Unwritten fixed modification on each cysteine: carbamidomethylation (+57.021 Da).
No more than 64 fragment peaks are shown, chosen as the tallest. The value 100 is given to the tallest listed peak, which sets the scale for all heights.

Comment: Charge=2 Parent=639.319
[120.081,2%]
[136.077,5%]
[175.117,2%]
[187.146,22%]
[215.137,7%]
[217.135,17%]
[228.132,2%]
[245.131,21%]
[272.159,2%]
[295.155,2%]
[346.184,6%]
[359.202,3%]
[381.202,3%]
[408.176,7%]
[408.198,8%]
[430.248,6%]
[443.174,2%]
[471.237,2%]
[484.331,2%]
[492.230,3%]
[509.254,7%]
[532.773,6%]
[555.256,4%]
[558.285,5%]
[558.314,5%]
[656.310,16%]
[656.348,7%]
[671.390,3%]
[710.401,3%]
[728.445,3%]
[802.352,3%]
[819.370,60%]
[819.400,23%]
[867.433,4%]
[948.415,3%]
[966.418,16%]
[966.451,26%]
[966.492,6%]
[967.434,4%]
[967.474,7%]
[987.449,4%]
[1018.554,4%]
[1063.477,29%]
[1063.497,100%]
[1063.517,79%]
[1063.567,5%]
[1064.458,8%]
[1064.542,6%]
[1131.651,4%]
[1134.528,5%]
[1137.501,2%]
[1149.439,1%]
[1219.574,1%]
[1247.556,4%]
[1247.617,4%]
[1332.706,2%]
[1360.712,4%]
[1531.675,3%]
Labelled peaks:
- y1 +R, 175.117
- y3 +GN, 346.184
- y4 +Y, 509.254
- y5 +F, 656.310
- y6 +Y, 819.370
- y7 +F, 966.451
- y8 +P, 1063.497
- b2 +TI, 215.137
- y4-NH3, 492.230
- y6-NH3, 802.352
- a2, 187.146
- internal PFYF, 555.256
- imm. F, 120.081
- imm. Y, 136.077
Rank 1: TIPFYFYGNR
Estimated confidence: secure
Calculated mass: 1276.6241 Da
Matched intensity: 44%

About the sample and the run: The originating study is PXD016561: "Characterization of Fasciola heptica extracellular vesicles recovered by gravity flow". The sample material stems from Fasciola hepatica. The study characterises the protein cargo of extracellular vesicles released in vitro by adult Fasciola hepatica and isolated by a gravity flow dialysis method, comparing it with vesicles from differential centrifugation, and tests their immunomodulatory effects on murine dendritic cells. The deposited data are a shotgun proteomics identification of the gravity-flow vesicles. Conditions of this sample: material: extracellular vesicles from excretory-secretory products; time: adult stage, 5 h culture; extract: gravity flow dialysis isolation. Peptides were generated by digestion with trypsin.